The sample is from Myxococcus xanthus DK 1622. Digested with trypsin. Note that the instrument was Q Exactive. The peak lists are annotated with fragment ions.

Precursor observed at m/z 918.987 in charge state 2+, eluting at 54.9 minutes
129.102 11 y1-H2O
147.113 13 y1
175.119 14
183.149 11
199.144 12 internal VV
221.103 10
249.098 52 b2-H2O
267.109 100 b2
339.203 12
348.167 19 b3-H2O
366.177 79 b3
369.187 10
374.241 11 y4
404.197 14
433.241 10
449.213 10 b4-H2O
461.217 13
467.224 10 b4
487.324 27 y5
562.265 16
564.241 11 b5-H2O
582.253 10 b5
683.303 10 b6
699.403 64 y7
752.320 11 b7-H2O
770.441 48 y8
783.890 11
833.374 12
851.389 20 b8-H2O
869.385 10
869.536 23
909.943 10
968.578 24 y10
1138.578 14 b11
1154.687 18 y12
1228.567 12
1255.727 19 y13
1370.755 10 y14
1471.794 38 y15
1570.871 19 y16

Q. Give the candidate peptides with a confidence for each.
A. EHVTDTSVVVAPDLGAVK
Conf.: high

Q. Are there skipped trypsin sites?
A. No, none.

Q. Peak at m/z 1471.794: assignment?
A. That's y15 at m/z 1471.794, in other words the last 15 residues (TDTSVVVAPDLGAVK), charge 1+.

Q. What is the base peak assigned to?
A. At m/z 267.109 the ion is b2, which denotes the first 2 residues (EH), charge 1+.